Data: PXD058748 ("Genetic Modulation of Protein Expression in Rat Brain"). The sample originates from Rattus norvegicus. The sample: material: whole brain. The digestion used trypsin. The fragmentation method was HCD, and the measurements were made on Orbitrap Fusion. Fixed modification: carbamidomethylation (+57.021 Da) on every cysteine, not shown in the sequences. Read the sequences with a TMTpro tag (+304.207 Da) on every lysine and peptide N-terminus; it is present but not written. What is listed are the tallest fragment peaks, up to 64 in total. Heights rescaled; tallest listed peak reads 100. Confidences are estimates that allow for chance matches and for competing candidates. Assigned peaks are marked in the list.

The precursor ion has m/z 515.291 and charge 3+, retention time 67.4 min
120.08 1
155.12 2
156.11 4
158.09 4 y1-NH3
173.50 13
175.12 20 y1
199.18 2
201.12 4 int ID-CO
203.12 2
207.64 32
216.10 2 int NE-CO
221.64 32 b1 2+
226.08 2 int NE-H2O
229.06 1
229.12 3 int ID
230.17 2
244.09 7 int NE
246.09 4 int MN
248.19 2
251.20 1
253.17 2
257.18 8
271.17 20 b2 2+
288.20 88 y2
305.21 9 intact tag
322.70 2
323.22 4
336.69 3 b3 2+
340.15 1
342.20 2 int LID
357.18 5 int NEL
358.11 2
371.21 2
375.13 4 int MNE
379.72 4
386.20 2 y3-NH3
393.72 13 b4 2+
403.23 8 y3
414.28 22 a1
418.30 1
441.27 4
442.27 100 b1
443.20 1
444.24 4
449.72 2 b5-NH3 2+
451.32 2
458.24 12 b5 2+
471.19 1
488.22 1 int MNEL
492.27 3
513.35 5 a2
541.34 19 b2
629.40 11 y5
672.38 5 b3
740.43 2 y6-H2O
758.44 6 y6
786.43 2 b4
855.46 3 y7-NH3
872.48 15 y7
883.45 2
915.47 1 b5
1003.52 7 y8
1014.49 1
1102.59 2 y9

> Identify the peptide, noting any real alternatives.
HVMNELIDLR 99%

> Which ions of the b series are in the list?
b1, b2, b3, b4 and b5.